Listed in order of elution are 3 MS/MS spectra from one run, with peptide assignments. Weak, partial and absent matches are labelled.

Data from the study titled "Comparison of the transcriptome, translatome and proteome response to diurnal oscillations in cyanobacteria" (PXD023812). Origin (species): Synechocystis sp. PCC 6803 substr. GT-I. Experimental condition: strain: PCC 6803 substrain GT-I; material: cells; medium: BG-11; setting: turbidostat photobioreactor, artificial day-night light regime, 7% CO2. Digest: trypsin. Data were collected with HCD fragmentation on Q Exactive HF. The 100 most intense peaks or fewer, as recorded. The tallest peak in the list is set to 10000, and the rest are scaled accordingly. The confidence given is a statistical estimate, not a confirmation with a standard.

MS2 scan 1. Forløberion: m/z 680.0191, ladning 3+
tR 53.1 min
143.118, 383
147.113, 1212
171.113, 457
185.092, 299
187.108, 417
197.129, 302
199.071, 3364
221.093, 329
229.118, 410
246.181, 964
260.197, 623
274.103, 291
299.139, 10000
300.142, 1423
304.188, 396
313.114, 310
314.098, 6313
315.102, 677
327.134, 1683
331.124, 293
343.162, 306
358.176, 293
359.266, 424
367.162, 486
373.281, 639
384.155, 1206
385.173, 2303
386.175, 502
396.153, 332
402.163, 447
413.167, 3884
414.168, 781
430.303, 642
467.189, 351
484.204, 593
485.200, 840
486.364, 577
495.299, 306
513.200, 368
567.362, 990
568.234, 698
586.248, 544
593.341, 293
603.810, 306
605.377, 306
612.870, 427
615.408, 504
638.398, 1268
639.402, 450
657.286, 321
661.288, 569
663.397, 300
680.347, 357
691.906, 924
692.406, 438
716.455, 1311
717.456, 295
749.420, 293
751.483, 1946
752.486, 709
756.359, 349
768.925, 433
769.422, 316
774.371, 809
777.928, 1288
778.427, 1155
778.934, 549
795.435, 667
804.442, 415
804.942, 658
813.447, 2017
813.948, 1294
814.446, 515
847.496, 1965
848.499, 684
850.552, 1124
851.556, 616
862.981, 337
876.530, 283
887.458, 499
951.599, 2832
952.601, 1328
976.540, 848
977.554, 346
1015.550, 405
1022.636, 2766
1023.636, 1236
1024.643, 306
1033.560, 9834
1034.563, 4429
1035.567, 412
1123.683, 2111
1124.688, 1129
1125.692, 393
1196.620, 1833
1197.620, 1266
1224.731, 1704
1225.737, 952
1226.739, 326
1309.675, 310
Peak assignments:
* 147.113 = y1 +K
* 246.181 = y2 +V
* 359.266 = y3 +I
* 430.303 = y4 +A
* 567.362 = y5 +H
* 638.398 = y6 +A
* 751.483 = y7 +L
* 850.552 = y8 +V
* 951.599 = y9 +T
* 1022.636 = y10 +A
* 1123.683 = y11 +T
* 1224.731 = y12 +T
* 612.870 = y12++
* 663.397 = y13++ +T
* 691.906 = y14++ +G
* 749.420 = y15++ +D
* 777.928 = y16++ +G
* 813.447 = y17++ +A
* 862.981 = y18++ +V
* 199.071 = b2 +TN[Ammonia-loss]
* 314.098 = b3 +D
* 413.167 = b4 +V
* 484.204 = b5 +A
* 768.925 = y16-H2O++
* 804.442 = y17-H2O++
* 385.173 = a4
* 143.118 = internal-VA-CO
* 171.113 = internal-VA
* 274.103 = internal-DGT
* 331.124 = internal-GDGT
* 343.162 = internal-DVAG
* 315.102 = b3 M+1
* 386.175 = a4 M+1
* 414.168 = b4 M+1
* 639.402 = y6 M+1
* 692.406 = y14++ M+1
* 752.486 = y7 M+1
* 769.422 = y16-H2O++ M+1
* 778.427 = y16++ M+1
* 778.934 = y16++ M+2
* 804.942 = y17-H2O++ M+1
* 813.948 = y17++ M+1
* 814.446 = y17++ M+2
* 851.556 = y8 M+1
* 952.601 = y9 M+1
* 1023.636 = y10 M+1
* 1024.643 = y10 M+2
* 1124.688 = y11 M+1
* 1125.692 = y11 M+2
* 1225.737 = y12 M+1
* 1226.739 = y12 M+2
Peptide call: TN[Ammonia-loss]DVAGDGTTTATVLAHAIVK
Conf.: 75%
Precursor neutral mass: 2037.035 Da

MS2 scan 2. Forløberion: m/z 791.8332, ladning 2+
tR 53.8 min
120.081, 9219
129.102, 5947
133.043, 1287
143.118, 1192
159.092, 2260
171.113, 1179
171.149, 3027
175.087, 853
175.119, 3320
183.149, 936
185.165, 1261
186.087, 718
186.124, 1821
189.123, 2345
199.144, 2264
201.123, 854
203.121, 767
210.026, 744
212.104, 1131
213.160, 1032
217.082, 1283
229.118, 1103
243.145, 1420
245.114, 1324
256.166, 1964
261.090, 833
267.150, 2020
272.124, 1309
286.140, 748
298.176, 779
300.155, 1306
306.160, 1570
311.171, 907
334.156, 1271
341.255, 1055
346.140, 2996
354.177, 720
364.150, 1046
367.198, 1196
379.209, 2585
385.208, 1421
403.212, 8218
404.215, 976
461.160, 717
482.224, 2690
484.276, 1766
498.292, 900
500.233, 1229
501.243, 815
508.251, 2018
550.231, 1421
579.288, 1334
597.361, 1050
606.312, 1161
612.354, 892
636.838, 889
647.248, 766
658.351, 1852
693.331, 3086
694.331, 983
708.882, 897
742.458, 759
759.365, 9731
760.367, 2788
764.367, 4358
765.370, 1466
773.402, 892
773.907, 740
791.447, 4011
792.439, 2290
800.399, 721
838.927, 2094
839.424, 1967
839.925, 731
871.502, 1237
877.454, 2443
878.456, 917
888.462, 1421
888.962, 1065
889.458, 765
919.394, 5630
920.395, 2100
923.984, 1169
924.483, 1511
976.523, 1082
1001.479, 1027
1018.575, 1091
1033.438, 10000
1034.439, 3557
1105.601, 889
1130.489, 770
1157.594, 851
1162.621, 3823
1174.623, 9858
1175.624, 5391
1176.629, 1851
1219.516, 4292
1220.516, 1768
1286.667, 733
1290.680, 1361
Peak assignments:
* 175.119 = y1 +R
* 306.160 = y2 +M
* 403.212 = y3 +P
* 759.365 = y6 +PC[Carbamidomethyl]V
* 919.394 = y7 +C[Carbamidomethyl]
* 1033.438 = y8 +N
* 1219.516 = y9 +W
* 217.082 = b2 +N[Deamidated]T
* 364.150 = b3 +F
* 550.231 = b4 +W
* 346.140 = b3-H2O
* 647.248 = b5-NH3
* 461.160 = internal-WNC[Carbamidomethyl]
* 120.081 = imm F
* 133.043 = imm C(cam)
* 159.092 = imm W
* 404.215 = y3 M+1
* 760.367 = y6 M+1
* 920.395 = y7 M+1
* 1034.439 = y8 M+1
* 1220.516 = y9 M+1
Peptide call: N[Deamidated]TFWNC[Carbamidomethyl]PC[Carbamidomethyl]VPMR
Conf.: 98%
Mods: deamidation on N1, carbamidomethylation on C6 and carbamidomethylation on C8 | Bond coverage: 8 of 11 | Taxon: Synechocystis sp. | Precursor neutral mass: 1581.652 Da

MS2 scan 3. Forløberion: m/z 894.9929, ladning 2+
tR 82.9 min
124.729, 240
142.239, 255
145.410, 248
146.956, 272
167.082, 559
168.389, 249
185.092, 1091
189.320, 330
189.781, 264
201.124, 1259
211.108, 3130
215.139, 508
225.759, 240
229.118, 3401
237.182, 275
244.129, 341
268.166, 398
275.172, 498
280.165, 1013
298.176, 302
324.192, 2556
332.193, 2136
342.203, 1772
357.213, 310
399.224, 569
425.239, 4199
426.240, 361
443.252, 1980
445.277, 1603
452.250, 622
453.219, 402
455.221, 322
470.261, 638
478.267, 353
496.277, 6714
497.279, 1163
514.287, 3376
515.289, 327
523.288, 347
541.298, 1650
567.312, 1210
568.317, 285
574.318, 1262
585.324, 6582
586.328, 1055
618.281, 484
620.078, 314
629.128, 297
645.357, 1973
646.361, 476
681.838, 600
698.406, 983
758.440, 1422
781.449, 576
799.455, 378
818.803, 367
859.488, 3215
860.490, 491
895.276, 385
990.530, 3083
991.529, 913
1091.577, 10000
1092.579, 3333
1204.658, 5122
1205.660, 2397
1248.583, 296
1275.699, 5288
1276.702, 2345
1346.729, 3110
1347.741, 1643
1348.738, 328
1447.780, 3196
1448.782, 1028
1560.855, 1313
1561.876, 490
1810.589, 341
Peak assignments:
* 275.172 = y3 +GAK
* 332.193 = y4 +G
* 445.277 = y5 +L
* 574.318 = y6 +E
* 645.357 = y7 +A
* 758.440 = y8 +L
* 859.488 = y9 +T
* 990.530 = y10 +M
* 1091.577 = y11 +T
* 1204.658 = y12 +I
* 1275.699 = y13 +A
* 1346.729 = y14 +A
* 1447.780 = y15 +T
* 1560.855 = y16 +L
* 229.118 = b2 +[Delta:H(2)C(2)]-TT
* 342.203 = b3 +L
* 443.252 = b4 +T
* 514.287 = b5 +A
* 585.324 = b6 +A
* 698.406 = b7 +I
* 799.455 = b8 +T
* 211.108 = b2-H2O
* 324.192 = b3-H2O
* 425.239 = b4-H2O
* 496.277 = b5-H2O
* 567.312 = b6-H2O
* 781.449 = b8-H2O
* 201.124 = a2
* 215.139 = internal-TL
* 244.129 = internal-TAA
* 357.213 = internal-LTAA
* 426.240 = b4-H2O M+1
* 497.279 = b5-H2O M+1
* 515.289 = b5 M+1
* 568.317 = b6-H2O M+1
* 586.328 = b6 M+1
* 646.361 = y7 M+1
* 860.490 = y9 M+1
* 991.529 = y10 M+1
* 1092.579 = y11 M+1
* 1205.660 = y12 M+1
* 1276.702 = y13 M+1
* 1347.741 = y14 M+1
* 1348.738 = y14 M+2
* 1448.782 = y15 M+1
Peptide call: [Delta:H(2)C(2)]-TTLTAAITMTLAELGGAK
Conf.: 85%
Mods: an acetaldehyde adduct on the N-terminus | Bond coverage: 14 of 17 | Taxon: Synechocystis sp. | Precursor neutral mass: 1787.971 Da